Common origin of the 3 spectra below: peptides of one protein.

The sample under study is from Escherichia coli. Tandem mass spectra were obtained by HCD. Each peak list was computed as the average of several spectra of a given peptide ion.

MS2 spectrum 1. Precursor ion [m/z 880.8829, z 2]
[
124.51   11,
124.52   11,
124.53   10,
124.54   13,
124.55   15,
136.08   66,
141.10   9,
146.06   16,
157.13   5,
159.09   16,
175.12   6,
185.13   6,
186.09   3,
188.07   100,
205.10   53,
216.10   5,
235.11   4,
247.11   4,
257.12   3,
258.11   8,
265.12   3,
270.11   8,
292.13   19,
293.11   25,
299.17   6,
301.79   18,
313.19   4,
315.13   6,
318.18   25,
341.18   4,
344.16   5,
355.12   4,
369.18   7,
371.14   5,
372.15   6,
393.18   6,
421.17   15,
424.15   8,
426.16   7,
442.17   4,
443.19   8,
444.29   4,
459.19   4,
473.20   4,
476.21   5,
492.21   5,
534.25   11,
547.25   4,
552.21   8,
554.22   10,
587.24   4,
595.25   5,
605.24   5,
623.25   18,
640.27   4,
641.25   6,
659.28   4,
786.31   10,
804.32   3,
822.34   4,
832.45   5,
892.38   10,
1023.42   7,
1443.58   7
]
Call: GAYEMAYSQQENALW, 99%
Labelled peaks: immonium Y = 136.08, y1 = 205.10, y2 = 318.18, b3 = 292.13, b6 = 623.25, immonium W = 159.09, b4 = 421.17, b7 = 786.31, b5 = 552.21, internal YEM = 424.15, internal QENA = 443.19, b13 = 1443.58, internal NAL = 299.17, internal ENA = 315.13, internal QEN = 372.15, a4 = 393.18, b6-H2O = 605.24, internal SQQ = 344.16, a6 = 595.25, internal SQQE = 473.20

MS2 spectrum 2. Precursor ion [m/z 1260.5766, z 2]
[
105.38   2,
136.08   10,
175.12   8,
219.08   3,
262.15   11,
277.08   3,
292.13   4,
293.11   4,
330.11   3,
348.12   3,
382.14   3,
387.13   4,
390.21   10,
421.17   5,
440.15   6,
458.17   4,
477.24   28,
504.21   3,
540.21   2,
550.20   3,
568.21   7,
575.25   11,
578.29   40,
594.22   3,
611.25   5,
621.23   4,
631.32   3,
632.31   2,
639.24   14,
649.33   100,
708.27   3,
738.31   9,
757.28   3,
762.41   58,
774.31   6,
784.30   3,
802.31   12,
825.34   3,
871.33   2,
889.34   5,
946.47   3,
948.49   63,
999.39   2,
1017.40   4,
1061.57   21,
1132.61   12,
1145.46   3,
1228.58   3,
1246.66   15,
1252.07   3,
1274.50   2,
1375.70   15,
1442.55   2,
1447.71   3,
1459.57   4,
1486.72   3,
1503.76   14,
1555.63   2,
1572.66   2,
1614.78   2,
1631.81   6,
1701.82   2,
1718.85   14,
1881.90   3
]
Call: GAYEM(ox)AYSQQENALWLATSQSR, 99%
Labelled peaks: y6 = 649.33, y8 = 948.49, y7 = 762.41, y5 = 578.29, y4 = 477.24, y9 = 1061.57, y11 = 1246.66, y12 = 1375.70, y13 = 1503.76, y15 = 1718.85, b6 = 639.24, y10 = 1132.61, b7 = 802.31, y2 = 262.15, b6-CH4SO = 575.25, immonium Y = 136.08, y3 = 390.21, b7-CH4SO = 738.31, y1 = 175.12, b5 = 568.21, y14 = 1631.81, internal YEM(ox) = 440.15, a7 = 774.31, b4 = 421.17, b8 = 889.34, a6 = 611.25, b9 = 1017.40, b6-H2O = 621.23, internal YE = 293.11, b3 = 292.13, b13 = 1459.57, b10 = 1145.46, b7-H2O = 784.30, internal EM(ox) = 277.08, y6-H2O = 631.32, b5-H2O = 550.20, b5-CH4SO = 504.21, internal M(ox)AY = 382.14, internal EM(ox)A-H2O = 330.11, parent-CH4SO++ = 1228.58, b8-CH4SO = 825.34, y16 = 1881.90, y13-NH3 = 1486.72, internal EM(ox)A = 348.12, internal M(ox)A = 219.08, parent-NH3++ = 1252.07, b14 = 1572.66, b13-NH3 = 1442.55, b8-H2O = 871.33, y14-NH3 = 1614.78, y15-NH3 = 1701.82, b11 = 1274.50, b9-H2O = 999.39, y6-NH3 = 632.31, a5 = 540.21, b14-NH3 = 1555.63

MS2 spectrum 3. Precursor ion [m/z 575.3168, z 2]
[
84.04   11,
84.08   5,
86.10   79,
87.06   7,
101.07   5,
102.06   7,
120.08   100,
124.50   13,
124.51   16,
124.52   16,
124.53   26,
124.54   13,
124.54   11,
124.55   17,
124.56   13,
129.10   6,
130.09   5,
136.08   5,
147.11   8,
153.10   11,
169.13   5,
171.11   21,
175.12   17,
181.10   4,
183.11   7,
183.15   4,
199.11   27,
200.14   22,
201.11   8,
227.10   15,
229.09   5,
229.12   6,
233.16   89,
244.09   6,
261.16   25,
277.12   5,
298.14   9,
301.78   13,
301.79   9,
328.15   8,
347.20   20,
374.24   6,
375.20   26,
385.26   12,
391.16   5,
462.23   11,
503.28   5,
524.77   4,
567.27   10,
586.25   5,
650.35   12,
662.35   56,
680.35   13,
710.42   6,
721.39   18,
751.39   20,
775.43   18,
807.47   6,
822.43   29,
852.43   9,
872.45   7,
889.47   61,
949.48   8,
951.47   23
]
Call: FINISLDTAR, 99%
Labelled peaks: immonium F = 120.08, a2 = 233.16, immonium L/I = 86.10, y8 = 889.47, y6 = 662.35, b3 = 375.20, b2 = 261.16, y3 = 347.20, y7 = 775.43, y1 = 175.12, y4 = 462.23, y8-NH3 = 872.45, immonium N = 87.06, internal LD = 229.12

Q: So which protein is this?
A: Uncharacterized protein YncE (yncE, P76116).

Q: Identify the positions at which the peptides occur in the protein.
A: GAYEMAYSQQENALW (42-56), GAYEMAYSQQENALWLATSQSR (42-63), FINISLDTAR (233-242).

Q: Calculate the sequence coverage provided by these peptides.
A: The peptides include 32 of the 353 residues of the protein (9%).